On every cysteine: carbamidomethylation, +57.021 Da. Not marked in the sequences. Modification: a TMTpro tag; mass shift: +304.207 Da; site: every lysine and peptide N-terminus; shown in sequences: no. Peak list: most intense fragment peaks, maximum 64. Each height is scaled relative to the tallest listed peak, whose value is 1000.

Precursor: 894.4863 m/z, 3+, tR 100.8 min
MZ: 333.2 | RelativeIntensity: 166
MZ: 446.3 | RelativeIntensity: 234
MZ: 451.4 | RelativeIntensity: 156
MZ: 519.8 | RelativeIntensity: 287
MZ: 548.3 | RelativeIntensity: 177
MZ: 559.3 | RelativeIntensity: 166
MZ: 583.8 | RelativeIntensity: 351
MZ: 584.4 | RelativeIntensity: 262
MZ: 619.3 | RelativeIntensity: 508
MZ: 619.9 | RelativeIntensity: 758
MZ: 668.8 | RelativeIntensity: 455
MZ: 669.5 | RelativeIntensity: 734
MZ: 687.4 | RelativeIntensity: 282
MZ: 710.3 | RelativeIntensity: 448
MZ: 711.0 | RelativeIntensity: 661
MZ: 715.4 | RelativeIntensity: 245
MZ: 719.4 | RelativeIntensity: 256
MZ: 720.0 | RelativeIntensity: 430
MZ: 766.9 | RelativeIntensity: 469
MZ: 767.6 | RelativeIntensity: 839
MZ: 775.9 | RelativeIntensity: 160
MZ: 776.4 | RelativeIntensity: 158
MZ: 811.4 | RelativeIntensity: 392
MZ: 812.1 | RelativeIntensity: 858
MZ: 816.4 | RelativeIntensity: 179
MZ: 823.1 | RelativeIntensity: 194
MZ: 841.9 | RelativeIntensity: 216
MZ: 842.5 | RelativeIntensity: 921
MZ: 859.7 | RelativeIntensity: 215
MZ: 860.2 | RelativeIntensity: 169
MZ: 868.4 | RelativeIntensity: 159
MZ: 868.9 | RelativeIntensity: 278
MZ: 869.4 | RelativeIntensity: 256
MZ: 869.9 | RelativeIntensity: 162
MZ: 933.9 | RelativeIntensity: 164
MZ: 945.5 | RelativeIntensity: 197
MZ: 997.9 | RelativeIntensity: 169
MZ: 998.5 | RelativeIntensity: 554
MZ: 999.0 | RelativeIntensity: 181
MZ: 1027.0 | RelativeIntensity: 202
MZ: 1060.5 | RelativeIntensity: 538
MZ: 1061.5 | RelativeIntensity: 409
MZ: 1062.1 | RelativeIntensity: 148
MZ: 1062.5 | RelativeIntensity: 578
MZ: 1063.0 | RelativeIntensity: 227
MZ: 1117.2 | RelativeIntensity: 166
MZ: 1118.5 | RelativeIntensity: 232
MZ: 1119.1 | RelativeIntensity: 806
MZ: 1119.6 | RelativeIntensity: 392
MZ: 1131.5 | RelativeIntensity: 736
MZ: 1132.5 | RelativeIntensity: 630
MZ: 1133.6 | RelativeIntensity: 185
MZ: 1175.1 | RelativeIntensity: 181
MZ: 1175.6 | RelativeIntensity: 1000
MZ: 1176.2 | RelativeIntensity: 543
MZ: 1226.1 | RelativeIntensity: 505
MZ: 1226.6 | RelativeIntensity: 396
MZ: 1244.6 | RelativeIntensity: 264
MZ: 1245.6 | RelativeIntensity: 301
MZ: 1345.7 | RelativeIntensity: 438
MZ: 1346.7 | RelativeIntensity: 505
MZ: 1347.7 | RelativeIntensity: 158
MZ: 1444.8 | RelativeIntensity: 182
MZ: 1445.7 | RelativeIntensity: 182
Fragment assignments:
y3+ +TGR	333.2
y4+ +L	446.3
y5+ +L	559.3
y7+ +GA	687.4
y8+ +E	816.4
y9+ +E	945.5
y10+ +D	1060.5
y11+ +A	1131.5
y12+ +L	1244.6
y13+ +T	1345.7
y14+ +V	1444.8
b4+	715.4
b7++ +PLL	519.8
b8++ +G	548.3
b9++ +A	583.8
b10++ +A	619.3
b11++ +V	668.8
b12++ +T	719.4
b13++ +L	775.9
b14++ +A	811.4
b15++ +D	868.9
b16++ +E	933.9
b17++ +E	998.5
b18++ +G	1027.0
b19++ +A	1062.5
b20++ +L	1119.1
b21++ +L	1175.1
b22++ +T	1226.1
b15-H2O++	860.2
y10+ isotope	1061.5
y11+ isotope	1132.5
y14+ isotope	1445.7
Possible identities: {"SADHPLLGAAVTLADEEGALLTGR": "very high"}
Modifications: only the fixed ones
Calculated mass: 2680.4356 Da
Precursor error: +0.5 ppm
Intensity explained: 47%
Source protein: Malonyl CoA-acyl carrier protein transacylase (KY5_7338, A0A291QLG2)
Protein positions: 940-963
Protein's organism: Streptomyces formicae

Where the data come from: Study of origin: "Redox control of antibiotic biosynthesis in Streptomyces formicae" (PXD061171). In terms of species, the sample is from Streptomyces formicae. The digest was prepared with trypsin. MS/MS on Orbitrap Eclipse, fragmentation by CID. Expect fragment mass errors of up to 0.5 m/z.